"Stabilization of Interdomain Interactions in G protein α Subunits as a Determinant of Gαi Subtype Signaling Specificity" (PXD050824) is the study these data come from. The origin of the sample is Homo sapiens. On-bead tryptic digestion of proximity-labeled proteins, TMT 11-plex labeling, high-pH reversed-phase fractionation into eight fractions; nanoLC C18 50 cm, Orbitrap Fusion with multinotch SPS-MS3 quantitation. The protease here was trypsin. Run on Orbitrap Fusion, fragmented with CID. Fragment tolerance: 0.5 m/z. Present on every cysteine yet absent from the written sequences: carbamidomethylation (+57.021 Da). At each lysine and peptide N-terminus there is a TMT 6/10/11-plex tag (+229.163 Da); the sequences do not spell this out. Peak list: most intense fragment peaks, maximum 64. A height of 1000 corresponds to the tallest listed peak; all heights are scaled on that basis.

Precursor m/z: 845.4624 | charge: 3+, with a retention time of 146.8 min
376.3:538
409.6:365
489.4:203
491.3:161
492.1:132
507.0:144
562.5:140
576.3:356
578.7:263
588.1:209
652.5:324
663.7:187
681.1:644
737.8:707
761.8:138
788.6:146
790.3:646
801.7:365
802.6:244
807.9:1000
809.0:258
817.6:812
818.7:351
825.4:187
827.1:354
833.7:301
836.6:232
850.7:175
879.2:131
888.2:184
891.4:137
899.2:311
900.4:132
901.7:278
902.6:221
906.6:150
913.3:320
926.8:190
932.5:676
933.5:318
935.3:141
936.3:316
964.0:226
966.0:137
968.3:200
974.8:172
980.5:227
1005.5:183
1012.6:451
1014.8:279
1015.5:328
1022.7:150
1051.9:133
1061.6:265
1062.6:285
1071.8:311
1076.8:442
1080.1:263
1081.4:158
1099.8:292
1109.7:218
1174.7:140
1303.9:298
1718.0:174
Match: AELDQLLSGFGLEDPGSSLK
Assignment confidence: 0.99
PTMs: only the fixed ones
Molecular formula: C107[13C]8H186N24[15N]2O37
Calculated monoisotopic mass: 2533.3681 Da
Share of listed intensity explained: 48%
Bonds covered: 11 of 19
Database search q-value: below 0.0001
Protein: Tensin-3 (TNS3, Q68CZ2)
Species: Homo sapiens
Neutral mass: 2533.365 Da
Order not shown by the fragments: A1-L7, G9-F10, P15-G16
Fragment annotation: y6 817.6, b12^2 737.8, y7 932.5, b11^2 681.1, y1 376.3, b7 1012.6, b13^2 801.7, y6^2 409.6, y3 576.3, b10^2 652.5, y7 M+1 933.5, b16^2 936.3, b15-18^2 or b6 899.2, b10 1303.9, b8 1099.8, b18-18^2 1014.8, y8 1061.6, b19^2 1080.1, b17^2 980.5, y9^2 588.1, y2 489.4, b14 1718.0, b7^2 507.0, y9 1174.7, y13^2 761.8